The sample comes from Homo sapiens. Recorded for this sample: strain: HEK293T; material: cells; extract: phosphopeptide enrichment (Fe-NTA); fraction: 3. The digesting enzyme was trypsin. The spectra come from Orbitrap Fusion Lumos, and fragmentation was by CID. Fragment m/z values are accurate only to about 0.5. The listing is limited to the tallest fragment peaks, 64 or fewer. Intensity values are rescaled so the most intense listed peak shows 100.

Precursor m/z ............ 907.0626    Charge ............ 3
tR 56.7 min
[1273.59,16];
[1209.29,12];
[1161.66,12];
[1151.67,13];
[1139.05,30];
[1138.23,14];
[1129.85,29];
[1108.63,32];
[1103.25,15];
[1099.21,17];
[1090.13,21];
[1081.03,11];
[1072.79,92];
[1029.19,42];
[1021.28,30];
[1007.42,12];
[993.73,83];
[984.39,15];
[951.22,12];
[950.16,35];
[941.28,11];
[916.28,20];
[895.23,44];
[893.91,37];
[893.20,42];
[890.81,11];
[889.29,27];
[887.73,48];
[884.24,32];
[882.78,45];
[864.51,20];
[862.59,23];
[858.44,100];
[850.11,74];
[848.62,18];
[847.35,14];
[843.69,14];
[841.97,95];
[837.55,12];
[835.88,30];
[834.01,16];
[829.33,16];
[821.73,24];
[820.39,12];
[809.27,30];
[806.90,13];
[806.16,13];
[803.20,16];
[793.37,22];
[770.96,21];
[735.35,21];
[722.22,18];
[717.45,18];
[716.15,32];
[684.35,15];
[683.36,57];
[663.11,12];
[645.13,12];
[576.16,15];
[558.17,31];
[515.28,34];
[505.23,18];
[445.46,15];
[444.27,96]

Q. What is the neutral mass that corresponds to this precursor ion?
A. The m/z less the proton mass (1.00728), all multiplied by 3, is 2718.166 Da.

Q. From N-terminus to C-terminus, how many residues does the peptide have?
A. It contains 28 residues.

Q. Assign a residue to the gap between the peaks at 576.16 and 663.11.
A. Observed 86.95, residue mass 87.03, matched to serine (S).

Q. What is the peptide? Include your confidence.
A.
1. (ac)-MEDSASASLSSAAATGTSTST(ph)PAAPTAR: highly likely
2. (ac)-MEDSASASLSSAAATGTSTS(ph)TPAAPTAR: less likely
These differ only in where the modification sits.

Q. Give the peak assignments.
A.
- 444.27: y4
- 445.46: y4 M+1
- 505.23: b4
- 515.28: y5
- 558.17: b5-H2O
- 576.16: b5
- 645.13: b6-H2O
- 663.11: b6
- 683.36: y7
- 684.35: y7 M+1
- 735.35: y15++
- 770.96: y16++
- 803.20: b8-H2O
- 847.35: y8-NH3
- 850.11: y18++
- 864.51: y8
- 893.20: y19++
- 916.28: b9-H2O
- 950.16: y20++
- 993.73: y21++
- 1021.28: b10
- 1029.19: y22++
- 1072.79: y23++
- 1103.25: b23++
- 1151.67: y25++
- 1209.29: y26++

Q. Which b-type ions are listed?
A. b4, b5, b6, b10 and b23.

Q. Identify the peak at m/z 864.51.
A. m/z 864.51 is identified as y8, representing the last 8 residues (TPAAPTAR), charge 1+.

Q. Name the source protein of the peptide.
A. Ribosomal L1 domain-containing protein 1 (RSL1D1, O76021), residues 1 to 28.